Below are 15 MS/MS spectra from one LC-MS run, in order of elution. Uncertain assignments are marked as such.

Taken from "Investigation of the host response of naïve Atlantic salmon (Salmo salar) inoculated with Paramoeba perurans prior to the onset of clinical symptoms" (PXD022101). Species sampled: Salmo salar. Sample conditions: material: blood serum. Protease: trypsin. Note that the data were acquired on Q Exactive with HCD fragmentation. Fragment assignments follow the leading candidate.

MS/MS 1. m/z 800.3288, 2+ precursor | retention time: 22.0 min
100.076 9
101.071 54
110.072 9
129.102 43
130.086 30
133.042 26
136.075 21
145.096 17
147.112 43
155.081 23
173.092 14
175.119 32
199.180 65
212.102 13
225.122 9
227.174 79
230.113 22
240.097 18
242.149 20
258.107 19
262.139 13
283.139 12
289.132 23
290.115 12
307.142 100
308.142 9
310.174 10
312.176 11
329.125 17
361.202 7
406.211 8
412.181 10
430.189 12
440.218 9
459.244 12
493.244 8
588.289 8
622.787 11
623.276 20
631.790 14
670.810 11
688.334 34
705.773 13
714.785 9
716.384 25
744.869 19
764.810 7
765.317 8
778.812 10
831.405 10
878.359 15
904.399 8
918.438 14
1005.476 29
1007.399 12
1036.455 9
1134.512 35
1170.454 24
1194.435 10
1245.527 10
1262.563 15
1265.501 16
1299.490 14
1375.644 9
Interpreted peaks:
147.112	y1 +K
307.142	y2 +C(cam)
406.211	y3 +V
493.244	y4 +S
878.359	y7 +AE(na)Y
1007.399	y8 +E
1170.454	y9 +Y
1299.490	y10 +E
764.810	y12++ +TQ
173.092	b2 +AT
430.189	b4 +QE
1194.435	b10
129.102	y1-H2O
130.086	y1-NH3
289.132	y2-H2O
290.115	y2-NH3
705.773	y11-NH3++
155.081	b2-H2O
283.139	b3-H2O
412.181	b4-H2O
145.096	a2
101.071	immonium Q
133.042	immonium C(cam)
136.075	immonium Y
765.317	y12++ isotope
Leading candidate: ATQEYEAEYSVC(cam)K and a sodium ion in place of a proton (+21.982 Da), position not fixed by the fragments
Probability correct: 0.90
Alternatives: none
Organism: Salmo salar

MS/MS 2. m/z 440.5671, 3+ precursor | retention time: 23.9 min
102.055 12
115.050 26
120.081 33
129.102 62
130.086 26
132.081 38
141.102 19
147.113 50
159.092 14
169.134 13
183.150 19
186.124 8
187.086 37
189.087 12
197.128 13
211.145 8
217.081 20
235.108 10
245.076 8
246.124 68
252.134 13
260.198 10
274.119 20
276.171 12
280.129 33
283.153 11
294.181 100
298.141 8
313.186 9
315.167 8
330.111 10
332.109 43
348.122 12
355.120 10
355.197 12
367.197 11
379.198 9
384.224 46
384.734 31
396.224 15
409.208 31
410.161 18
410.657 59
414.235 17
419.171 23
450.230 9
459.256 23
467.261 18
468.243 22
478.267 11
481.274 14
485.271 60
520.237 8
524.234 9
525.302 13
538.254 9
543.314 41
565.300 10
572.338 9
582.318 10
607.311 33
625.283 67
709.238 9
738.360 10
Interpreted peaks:
147.113	y1 +K
294.181	y2 +F
409.208	y3 +D
538.254	y4 +E
625.283	y5 +S
738.360	y6 +L
315.167	b2 +EK(cam)
414.235	b3 +V
485.271	b4 +A
129.102	y1-H2O
130.086	y1-NH3
276.171	y2-H2O
520.237	y4-H2O
298.141	b2-NH3
396.224	b3-H2O
467.261	b4-H2O
468.243	b4-NH3
565.300	b5-NH3
283.153	b5-NH3++
102.055	a1
332.109	internal SED
120.081	immonium F
Leading candidate: EK(cam)VAPLSEDFK
Probability correct: 0.55
Alternatives: (cam)-EKVAPLSEDFK (prob. 0.15)
These differ only in where the modification sits.

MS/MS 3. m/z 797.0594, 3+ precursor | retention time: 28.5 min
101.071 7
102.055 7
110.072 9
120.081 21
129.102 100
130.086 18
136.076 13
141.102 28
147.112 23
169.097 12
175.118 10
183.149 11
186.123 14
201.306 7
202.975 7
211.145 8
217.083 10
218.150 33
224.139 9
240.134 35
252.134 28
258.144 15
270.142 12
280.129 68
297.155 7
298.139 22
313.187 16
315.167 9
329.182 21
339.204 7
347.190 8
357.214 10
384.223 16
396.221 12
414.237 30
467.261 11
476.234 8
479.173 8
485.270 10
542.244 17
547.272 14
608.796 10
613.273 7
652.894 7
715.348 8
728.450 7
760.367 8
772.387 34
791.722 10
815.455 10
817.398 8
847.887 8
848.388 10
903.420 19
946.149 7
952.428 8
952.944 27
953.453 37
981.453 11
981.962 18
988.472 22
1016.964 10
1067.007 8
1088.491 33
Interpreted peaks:
147.112	y1 +K
218.150	y2 +A
347.190	y3 +E
476.234	y4 +E
547.272	y5 +A
715.348	y7 +PA
772.387	y8 +G
903.420	y9 +M
1088.491	y11 +GQ
608.796	y12++ +K
847.887	y16++
952.944	y18++ +PL
988.472	y19++ +A
315.167	b2 +EK(cam)
414.237	b3 +V
485.270	b4 +A
129.102	y1-H2O
130.086	y1-NH3
329.182	y3-H2O
297.155	b2-H2O
298.139	b2-NH3
396.221	b3-H2O
467.261	b4-H2O
339.204	b6-H2O++
102.055	a1
141.102	internal AP-CO
169.097	internal AP
183.149	internal PL-CO
186.123	internal KG
211.145	internal PL
217.083	internal SE
240.134	internal PAA
479.173	internal SEDF
542.244	internal PLSED
101.071	immonium Q
120.081	immonium F
848.388	y16++ isotope
953.453	y18++ isotope
Leading candidate: EK(cam)VAPLSEDFKGQMGPAAEEAK
Probability correct: 0.45
Alternatives: (cam)-EKVAPLSEDFKGQMGPAAEEAK (prob. 0.25)
These differ only in where the modification sits.

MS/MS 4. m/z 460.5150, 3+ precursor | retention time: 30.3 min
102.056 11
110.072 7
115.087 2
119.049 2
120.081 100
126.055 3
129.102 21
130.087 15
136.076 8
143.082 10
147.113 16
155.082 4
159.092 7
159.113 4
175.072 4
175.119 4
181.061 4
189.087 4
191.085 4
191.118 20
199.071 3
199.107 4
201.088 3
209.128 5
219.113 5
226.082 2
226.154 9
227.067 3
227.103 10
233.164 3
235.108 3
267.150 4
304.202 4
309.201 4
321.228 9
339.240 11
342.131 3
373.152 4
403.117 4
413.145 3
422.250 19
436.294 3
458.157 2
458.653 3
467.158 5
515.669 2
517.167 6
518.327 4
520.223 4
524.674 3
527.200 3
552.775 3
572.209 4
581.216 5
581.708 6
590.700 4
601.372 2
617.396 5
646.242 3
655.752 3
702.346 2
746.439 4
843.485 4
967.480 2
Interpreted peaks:
147.113	y1 +K
467.158	y7++
524.674	y8++ +D
581.216	y9++ +L
219.113	b2 +AF
129.102	y1-H2O
130.087	y1-NH3
458.157	y7-H2O++
515.669	y8-H2O++
572.209	y9-H2O++
646.242	y10-NH3++
191.118	a2
304.202	a3
102.056	immonium E
120.081	immonium F
Leading candidate: AFLDC(cam)C(cam)IEGEK and a calcium ion in place of two protons (+37.947 Da), position not fixed by the fragments
Probability correct: 0.40
Alternatives: none

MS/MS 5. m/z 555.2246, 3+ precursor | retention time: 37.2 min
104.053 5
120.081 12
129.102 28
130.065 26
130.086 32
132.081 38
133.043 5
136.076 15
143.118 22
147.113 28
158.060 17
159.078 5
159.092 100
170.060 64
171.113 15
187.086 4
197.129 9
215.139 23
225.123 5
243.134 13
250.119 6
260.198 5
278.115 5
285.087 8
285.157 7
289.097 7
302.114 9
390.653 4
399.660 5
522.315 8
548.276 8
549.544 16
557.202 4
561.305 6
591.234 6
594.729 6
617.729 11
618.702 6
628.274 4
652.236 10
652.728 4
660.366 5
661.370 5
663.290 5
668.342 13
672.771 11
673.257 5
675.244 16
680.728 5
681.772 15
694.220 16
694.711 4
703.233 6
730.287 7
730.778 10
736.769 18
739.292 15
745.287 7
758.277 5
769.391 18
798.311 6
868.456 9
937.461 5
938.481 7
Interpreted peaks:
147.113	y1 +K
260.198	y2 +L
548.276	y5 +C(cam)AG
798.311	y7 +PD(k)
399.660	y7++
681.772	y11++
739.292	y12++ +D
302.114	b2 +WD
129.102	y1-H2O
130.086	y1-NH3
390.653	y7-H2O++
591.234	y10-H2O++
672.771	y11-H2O++
673.257	y11-NH3++
730.287	y12-H2O++
730.778	y12-NH3++
549.544	p-NH3+++
133.043	immonium C(cam)
136.076	immonium Y
159.092	immonium W
Leading candidate: WDYC(cam)QIPDC(cam)AGLK plus a potassium ion in place of a proton (+37.956 Da), site not determined
Probability correct: 0.90
Alternatives: none

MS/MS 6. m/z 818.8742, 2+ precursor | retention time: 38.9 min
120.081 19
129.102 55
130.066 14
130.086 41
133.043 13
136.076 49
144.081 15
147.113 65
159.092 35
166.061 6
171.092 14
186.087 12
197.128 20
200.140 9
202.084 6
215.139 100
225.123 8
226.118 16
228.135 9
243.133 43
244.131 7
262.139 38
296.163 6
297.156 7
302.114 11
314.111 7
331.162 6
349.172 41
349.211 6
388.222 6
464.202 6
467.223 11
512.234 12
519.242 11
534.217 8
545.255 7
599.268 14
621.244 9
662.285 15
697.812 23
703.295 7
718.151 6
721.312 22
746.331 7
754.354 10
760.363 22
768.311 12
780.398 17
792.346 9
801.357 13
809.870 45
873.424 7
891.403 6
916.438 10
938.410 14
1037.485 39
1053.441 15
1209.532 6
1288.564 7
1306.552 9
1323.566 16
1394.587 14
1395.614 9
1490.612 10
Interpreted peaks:
147.113	y1 +K
262.139	y2 +D
349.172	y3 +S
512.234	y4 +Y
599.268	y5 +S
746.331	y6 +F
916.438	y8 +AV
1053.441	y9 +D(na)
1209.532	y11 +GV
1323.566	y12 +N
662.285	y12++
697.812	y13++ +A
754.354	y14++ +L
243.133	b2 +EL
721.312	b7
792.346	b8 +A
891.403	b9 +V
1288.564	b12 +FSY
1490.612	b14 +SD
129.102	y1-H2O
130.086	y1-NH3
244.131	y2-H2O
331.162	y3-H2O
1306.552	y12-NH3
225.123	b2-H2O
296.163	b3-H2O
467.223	b5-H2O
703.295	b7-H2O
215.139	a2
809.870	p-H2O++
186.087	internal AN
120.081	immonium F
136.076	immonium Y
Leading candidate: ELANGVDAVFSYSDK and a sodium ion in place of a proton (+21.982 Da), position not fixed by the fragments
Probability correct: 0.90
Alternatives: none
Organism: Salmo salar

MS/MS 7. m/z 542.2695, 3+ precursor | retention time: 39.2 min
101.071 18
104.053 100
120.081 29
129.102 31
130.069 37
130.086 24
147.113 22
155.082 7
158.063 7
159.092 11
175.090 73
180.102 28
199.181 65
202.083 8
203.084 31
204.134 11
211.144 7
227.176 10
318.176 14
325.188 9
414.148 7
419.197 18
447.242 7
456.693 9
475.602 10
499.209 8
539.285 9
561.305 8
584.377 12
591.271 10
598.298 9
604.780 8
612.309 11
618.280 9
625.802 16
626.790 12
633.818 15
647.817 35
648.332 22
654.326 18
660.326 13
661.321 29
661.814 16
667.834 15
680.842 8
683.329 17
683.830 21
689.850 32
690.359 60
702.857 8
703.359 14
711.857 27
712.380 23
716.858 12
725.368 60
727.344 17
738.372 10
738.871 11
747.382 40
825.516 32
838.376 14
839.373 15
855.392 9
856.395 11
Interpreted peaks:
147.113	y1 +K
584.377	y5
561.305	y10++
711.857	y13++ +ATE
747.382	y14++ +A
203.084	b2 +MA
129.102	y1-H2O
130.086	y1-NH3
667.834	y12-NH3++
702.857	y13-H2O++
703.359	y13-NH3++
738.372	y14-H2O++
738.871	y14-NH3++
175.090	a2
325.188	internal PLN
104.053	immonium M
Leading candidate: MAATEVEGITPLNLK plus a calcium ion in place of two protons (+37.947 Da), site not determined
Probability correct: 0.30
Alternatives: none

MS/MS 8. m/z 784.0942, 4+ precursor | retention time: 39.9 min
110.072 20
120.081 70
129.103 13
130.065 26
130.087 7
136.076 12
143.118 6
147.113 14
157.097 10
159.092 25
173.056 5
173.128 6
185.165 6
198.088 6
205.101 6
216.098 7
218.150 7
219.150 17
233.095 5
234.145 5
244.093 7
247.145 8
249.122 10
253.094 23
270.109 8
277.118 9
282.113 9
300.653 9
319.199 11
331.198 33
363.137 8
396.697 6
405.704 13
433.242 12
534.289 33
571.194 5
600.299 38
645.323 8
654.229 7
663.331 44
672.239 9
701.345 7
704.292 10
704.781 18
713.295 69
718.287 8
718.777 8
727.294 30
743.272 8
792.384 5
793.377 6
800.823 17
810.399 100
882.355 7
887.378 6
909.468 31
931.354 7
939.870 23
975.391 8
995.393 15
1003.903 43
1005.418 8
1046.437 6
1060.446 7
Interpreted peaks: no assignments
Leading candidate: no reliable match

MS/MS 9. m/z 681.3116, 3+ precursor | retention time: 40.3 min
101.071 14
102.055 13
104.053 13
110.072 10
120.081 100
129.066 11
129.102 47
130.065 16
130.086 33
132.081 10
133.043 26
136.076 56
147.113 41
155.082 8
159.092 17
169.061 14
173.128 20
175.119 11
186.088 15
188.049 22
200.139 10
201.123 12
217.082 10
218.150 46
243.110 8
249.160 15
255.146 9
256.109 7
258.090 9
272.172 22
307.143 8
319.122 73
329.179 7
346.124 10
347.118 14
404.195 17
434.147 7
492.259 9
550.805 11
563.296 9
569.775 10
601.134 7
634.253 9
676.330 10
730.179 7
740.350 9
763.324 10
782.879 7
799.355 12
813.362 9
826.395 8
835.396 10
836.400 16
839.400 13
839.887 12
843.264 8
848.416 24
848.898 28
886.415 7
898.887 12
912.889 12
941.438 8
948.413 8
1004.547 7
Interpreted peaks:
147.113	y1 +K
218.150	y2 +A
550.805	y11++
848.416	y16++
941.438	y17++ +W
347.118	b2 +C(cam)W
434.147	b3 +S
601.134	b4 +E(ca)
730.179	b5 +E
843.264	b6 +L
129.102	y1-H2O
130.086	y1-NH3
200.139	y2-H2O
201.123	y2-NH3
329.179	y3-H2O
839.400	y16-H2O++
839.887	y16-NH3++
133.043	a1
319.122	a2
101.071	immonium Q
102.055	immonium E
159.092	immonium W
Leading candidate: C(cam)WSEELVPGSTIQVAEAK and a calcium ion in place of two protons (+37.947 Da), position not fixed by the fragments
Probability correct: 0.90
Alternatives: none

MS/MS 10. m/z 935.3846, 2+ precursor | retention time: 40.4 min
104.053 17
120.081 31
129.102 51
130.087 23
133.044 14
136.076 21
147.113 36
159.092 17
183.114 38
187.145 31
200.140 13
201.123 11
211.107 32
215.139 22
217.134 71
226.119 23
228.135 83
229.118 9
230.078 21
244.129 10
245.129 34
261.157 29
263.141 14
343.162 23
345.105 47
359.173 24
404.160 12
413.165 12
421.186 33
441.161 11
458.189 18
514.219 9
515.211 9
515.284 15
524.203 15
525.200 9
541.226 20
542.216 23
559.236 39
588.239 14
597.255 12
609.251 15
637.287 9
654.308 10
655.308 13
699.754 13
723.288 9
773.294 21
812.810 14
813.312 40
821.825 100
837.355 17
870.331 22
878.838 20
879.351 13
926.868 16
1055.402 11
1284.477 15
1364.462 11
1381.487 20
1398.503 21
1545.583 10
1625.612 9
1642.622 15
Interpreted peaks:
147.113	y1 +K
261.157	y2 +N
421.186	y3 +C(cam)
609.251	y5 +GM
723.288	y6 +N
1284.477	y10
1398.503	y11 +N
699.754	y11++
1545.583	y12 +F
773.294	y12++
1642.622	y13 +P
821.825	y13++
878.838	y14++ +N
228.135	b2 +IN
837.355	b7
129.102	y1-H2O
130.087	y1-NH3
244.129	y2-NH3
404.160	y3-NH3
1381.487	y11-NH3
1625.612	y13-NH3
812.810	y13-H2O++
813.312	y13-NH3++
870.331	y14-NH3++
211.107	b2-NH3
200.140	a2
926.868	p-NH3++
217.134	internal PF-CO
245.129	internal PF
359.173	internal NPF
104.053	immonium M
120.081	immonium F
133.044	immonium C(cam)
136.076	immonium Y
Leading candidate: INPFNNDYFNGMC(cam)NK with a sodium ion in place of a proton (+21.982 Da); the site is not settled
Probability correct: 0.90
Alternatives: none
Organism: Salmo salar

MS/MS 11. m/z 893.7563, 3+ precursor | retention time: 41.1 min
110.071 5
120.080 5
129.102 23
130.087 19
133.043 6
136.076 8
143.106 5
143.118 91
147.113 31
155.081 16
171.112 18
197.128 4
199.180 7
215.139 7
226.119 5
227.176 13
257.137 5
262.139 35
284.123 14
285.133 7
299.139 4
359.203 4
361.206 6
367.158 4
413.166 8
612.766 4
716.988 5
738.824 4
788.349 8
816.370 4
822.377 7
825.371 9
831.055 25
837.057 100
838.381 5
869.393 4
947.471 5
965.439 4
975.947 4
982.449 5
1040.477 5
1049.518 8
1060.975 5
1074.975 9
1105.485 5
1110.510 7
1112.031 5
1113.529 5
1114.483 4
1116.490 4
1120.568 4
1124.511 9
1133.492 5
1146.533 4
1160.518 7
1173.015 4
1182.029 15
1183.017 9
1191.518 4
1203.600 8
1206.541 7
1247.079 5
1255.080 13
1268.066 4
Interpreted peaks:
147.113	y1 +K
262.139	y2 +D
361.206	y3 +V
1049.518	y10
1203.600	y12 +PG
1113.529	y21++
1206.541	y23++ +GE
1255.080	y24++ +P
837.057	y24+++
171.112	b2 +AV
129.102	y1-H2O
130.087	y1-NH3
143.118	a2
284.123	internal PGE
133.043	immonium C(cam)
Leading candidate: AVPGEENTLQLSAQPGSLC(cam)GLSAVDK plus a calcium ion in place of two protons (+37.947 Da), site not determined
Probability correct: 0.40
Alternatives: none

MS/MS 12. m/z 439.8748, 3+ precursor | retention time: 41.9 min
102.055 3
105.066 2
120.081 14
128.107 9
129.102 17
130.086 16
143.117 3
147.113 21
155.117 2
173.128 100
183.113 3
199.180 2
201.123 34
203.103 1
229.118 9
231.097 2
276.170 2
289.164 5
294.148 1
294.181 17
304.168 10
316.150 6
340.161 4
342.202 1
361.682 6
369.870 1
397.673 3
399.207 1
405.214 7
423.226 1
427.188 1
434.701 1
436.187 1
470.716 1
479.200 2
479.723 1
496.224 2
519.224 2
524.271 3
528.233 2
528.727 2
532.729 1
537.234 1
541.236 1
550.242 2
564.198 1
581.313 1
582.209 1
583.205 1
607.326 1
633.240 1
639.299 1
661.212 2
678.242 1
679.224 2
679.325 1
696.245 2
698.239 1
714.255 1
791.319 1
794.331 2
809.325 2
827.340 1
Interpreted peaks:
147.113	y1 +K
294.181	y2 +F
423.226	y3 +E
524.271	y4 +T
639.299	y5 +D
201.123	b2 +SI
316.150	b3 +D
679.325	b6 +LLD(na)
129.102	y1-H2O
130.086	y1-NH3
276.170	y2-H2O
405.214	y3-H2O
183.113	b2-H2O
173.128	a2
203.103	internal TE-CO
229.118	internal ID
231.097	internal TE
342.202	internal IDL
102.055	immonium E
120.081	immonium F
Leading candidate: SIDLLDDTEFK plus a sodium ion in place of a proton (+21.982 Da), site not determined
Probability correct: 0.90
Alternatives: none
Organism: Salmo salar

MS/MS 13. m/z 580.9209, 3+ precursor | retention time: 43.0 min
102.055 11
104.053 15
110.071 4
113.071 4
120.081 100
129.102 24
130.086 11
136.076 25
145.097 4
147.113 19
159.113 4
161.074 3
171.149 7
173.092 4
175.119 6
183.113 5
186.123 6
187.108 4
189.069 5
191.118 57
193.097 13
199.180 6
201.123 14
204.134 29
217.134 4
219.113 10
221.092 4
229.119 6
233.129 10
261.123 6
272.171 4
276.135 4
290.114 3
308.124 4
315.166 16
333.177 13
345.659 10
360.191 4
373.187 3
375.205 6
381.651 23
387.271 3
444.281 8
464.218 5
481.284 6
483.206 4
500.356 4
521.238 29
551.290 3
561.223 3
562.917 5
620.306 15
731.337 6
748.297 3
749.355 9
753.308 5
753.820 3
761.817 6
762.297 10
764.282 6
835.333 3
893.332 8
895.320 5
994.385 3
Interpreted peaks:
147.113	y1 +K
204.134	y2 +G
333.177	y3 +E
464.218	y4 +M
521.238	y5 +G
261.123	y5++
620.306	y6 +V
749.355	y7 +E
219.113	b2 +AF
276.135	b3 +G
129.102	y1-H2O
130.086	y1-NH3
186.123	y2-H2O
187.108	y2-NH3
315.166	y3-H2O
731.337	y7-H2O
753.308	y14-NH3++
191.118	a2
161.074	internal GM-CO
189.069	internal GM
193.097	internal GY-CO
201.123	internal VE-CO
221.092	internal GY
229.119	internal VE
290.114	internal GYS-H2O
308.124	internal GYS
102.055	immonium E
104.053	immonium M
120.081	immonium F
136.076	immonium Y
Leading candidate: AFGYSVDMVEVGMEGK, carrying a sodium ion in place of a proton (+21.982 Da) at an undetermined site
Probability correct: 0.90
Alternatives: none

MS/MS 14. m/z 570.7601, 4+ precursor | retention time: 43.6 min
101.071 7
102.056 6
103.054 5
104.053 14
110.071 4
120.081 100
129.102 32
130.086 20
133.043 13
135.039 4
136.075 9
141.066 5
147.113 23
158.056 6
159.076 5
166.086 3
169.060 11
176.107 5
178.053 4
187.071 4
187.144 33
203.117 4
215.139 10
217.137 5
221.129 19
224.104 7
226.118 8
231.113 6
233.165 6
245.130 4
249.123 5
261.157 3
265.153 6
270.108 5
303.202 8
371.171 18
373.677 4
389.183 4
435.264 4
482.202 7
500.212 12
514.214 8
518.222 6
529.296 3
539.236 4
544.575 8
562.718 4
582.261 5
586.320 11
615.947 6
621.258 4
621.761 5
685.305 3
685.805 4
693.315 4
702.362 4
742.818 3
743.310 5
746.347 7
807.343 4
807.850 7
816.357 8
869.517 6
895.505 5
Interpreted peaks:
147.113	y1 +K
303.202	y3 +GV
529.296	y5 +PE
265.153	y5++
586.320	y6 +G
746.347	y7 +C(cam)
373.677	y7++
621.258	y12++
685.305	y13++ +K
742.818	y14++ +D
816.357	y15++ +F
544.575	y15+++
582.261	y16+++ +L
615.947	y17+++ +T
187.071	b2 +EG
129.102	y1-H2O
130.086	y1-NH3
562.718	y11-H2O++
807.343	y15-H2O++
807.850	y15-NH3++
169.060	b2-H2O
270.108	b3-H2O
518.222	b5-H2O
693.315	b13-H2O++
102.056	a1
159.076	a2
187.144	internal TL-CO
215.139	internal TL
221.129	internal TF-CO
231.113	internal TF-H2O
233.165	internal LF-CO
249.123	internal TF
261.157	internal LF
104.053	immonium M
120.081	immonium F
133.043	immonium C(cam)
621.761	y12++ isotope
685.805	y13++ isotope
Leading candidate: EGTFTLFDKVDAGMC(cam)GPEGVK plus a sodium ion in place of a proton (+21.982 Da), site not determined
Probability correct: 0.90
Alternatives: none
Organism: Salmo salar

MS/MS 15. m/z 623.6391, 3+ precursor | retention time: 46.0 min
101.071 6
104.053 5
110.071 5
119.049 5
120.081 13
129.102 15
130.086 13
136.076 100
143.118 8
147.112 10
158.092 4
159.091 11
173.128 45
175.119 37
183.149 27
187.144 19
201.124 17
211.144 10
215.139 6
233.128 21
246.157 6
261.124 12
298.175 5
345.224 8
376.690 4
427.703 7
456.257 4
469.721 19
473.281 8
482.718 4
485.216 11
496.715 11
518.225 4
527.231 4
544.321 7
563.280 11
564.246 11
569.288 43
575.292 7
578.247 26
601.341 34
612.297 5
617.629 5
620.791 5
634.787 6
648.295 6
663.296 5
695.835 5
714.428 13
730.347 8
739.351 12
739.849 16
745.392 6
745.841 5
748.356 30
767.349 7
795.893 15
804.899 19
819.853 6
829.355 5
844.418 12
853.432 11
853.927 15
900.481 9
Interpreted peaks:
175.119	y1 +R
246.157	y2 +A
345.224	y3 +V
473.281	y4 +Q
544.321	y5 +A
601.341	y6 +G
714.428	y7 +L
900.481	y9 +GE
527.231	y10++ +D(ca)
648.295	y12++ +LE
748.356	y14++ +SL
804.899	y15++ +L
853.432	y16++ +P
569.288	y16+++
261.124	b2 +YP
158.092	y1-NH3
456.257	y4-NH3
518.225	y10-H2O++
695.835	y13-H2O++
739.351	y14-H2O++
739.849	y14-NH3++
795.893	y15-H2O++
844.418	y16-H2O++
233.128	a2
617.629	p-H2O+++
173.128	internal LS-CO
183.149	internal PL-CO
201.124	internal LS
211.144	internal PL
298.175	internal PLS
101.071	immonium Q
136.076	immonium Y
853.927	y16++ isotope
Leading candidate: YPLSLLEDGELGAQVAR with a calcium ion in place of two protons (+37.947 Da) (unlocalised)
Probability correct: 0.90
Alternatives: none